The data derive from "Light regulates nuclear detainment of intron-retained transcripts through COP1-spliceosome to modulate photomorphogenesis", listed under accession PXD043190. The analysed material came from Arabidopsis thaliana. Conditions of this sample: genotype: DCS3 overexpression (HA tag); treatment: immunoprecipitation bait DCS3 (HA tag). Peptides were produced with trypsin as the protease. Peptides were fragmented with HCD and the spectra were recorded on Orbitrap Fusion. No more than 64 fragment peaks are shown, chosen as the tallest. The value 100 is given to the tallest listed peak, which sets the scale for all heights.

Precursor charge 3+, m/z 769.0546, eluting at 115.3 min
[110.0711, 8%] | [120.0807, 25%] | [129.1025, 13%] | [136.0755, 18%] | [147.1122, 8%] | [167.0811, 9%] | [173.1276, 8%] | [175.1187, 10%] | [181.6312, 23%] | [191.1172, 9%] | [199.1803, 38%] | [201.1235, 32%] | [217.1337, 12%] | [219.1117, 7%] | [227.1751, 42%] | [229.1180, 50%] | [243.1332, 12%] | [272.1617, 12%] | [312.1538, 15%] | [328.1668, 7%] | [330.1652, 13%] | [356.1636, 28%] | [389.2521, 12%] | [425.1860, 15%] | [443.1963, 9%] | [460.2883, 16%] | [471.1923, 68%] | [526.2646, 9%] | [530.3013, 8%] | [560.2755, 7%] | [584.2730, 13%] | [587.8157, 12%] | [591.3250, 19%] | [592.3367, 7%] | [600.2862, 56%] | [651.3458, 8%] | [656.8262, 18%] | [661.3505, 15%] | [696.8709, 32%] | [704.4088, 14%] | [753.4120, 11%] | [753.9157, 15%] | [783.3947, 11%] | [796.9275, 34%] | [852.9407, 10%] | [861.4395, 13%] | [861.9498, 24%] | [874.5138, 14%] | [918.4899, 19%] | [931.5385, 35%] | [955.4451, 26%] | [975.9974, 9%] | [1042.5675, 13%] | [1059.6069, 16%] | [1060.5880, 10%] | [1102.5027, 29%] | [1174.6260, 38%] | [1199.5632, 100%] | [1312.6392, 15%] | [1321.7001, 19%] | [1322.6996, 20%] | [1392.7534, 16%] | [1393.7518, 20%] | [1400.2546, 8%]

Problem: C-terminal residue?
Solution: K (lysine).

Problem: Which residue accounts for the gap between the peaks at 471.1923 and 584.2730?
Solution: Here the gap is 113.0807, a match for leucine or isoleucine (L/I) with its residue mass of 113.0841.

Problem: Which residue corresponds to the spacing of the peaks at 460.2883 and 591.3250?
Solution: The spacing of 131.0367 matches methionine (M), whose residue mass is 131.0405.

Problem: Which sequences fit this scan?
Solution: [Gln->pyro-Glu]-QMLDLESLAFDQGGLLMANKK
Conf.: 0.99
Runners-up: none close

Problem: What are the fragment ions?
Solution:
mz,ion
120.0807,immonium F
129.1025,y1-H2O+
147.1122,y1+
272.1617,int(SLA)
312.1538,int(LES-H2O)
328.1668,a3+
330.1652,int(LES)
356.1636,b3+
389.2521,y3+
443.1963,a4+
460.2883,y4+
471.1923,b4+
530.3013,y10++
584.2730,b5+
587.8157,y11++
591.3250,y5+
661.3505,y12++
696.8709,y13++
704.4088,y6+
753.4120,y14++
753.9157,y14++ M+1
796.9275,y15++
852.9407,y16-NH3++
861.4395,y16++
874.5138,y8+
931.5385,y9+
1042.5675,y10-NH3+
1059.6069,y10+
1174.6260,y11+
1321.7001,y12+
1322.6996,y12+ M+1
1392.7534,y13+
1393.7518,y13+ M+1
Likely interfering peptide: LILPFGDQFWFR/2 at m/z 769.91, with y1+ 175.1187, b2+ 227.1751, y5+ 783.3947, y7+ 955.4451, y9+ 1199.5632, y10+ 1312.6392